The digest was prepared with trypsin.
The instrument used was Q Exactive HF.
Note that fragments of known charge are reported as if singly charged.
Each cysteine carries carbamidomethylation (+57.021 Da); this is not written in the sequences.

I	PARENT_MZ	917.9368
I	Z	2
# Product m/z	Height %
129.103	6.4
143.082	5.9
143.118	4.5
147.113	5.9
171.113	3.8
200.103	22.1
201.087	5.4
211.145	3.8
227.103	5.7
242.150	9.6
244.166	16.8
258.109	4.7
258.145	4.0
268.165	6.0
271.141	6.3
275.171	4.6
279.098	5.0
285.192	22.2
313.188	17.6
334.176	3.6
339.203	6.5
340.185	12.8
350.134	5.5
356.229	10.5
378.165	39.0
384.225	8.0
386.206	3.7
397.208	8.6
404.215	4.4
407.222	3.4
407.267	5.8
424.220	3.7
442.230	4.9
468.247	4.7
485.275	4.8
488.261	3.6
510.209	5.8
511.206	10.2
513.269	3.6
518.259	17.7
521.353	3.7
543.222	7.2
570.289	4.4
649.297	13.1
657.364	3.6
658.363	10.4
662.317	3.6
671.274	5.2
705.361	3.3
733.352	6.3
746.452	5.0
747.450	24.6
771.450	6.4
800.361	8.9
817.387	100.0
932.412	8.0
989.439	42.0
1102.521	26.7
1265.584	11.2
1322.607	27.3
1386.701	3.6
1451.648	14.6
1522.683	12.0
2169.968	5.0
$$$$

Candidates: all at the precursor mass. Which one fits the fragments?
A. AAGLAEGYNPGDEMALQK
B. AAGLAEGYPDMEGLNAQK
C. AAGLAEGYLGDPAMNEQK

Final answer: C, AAGLAEGYLGDPAMNEQK.

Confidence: high
Matched peaks:
mz,ion
129.103,y1-18
143.082,b2
143.118,internal-GL-28
147.113,y1
171.113,internal-GL
200.103,b3
201.087,internal-AE
242.150,internal-AGL
258.109,internal-EQ
258.145,y2-17
275.171,y2
285.192,a4
313.188,b4
334.176,internal-GYL
350.134,internal-EGY
356.229,a5
384.225,b5
386.206,y3-18
404.215,y3
485.275,a6
513.269,b6
518.259,y4
543.222,internal-PAMNE
570.289,b7
649.297,y5
705.361,a8
733.352,b8
800.361,y7-17
817.387,y7
932.412,y8
989.439,y9
1102.521,y10
1265.584,y11
1322.607,y12
1451.648,y13
1522.683,y14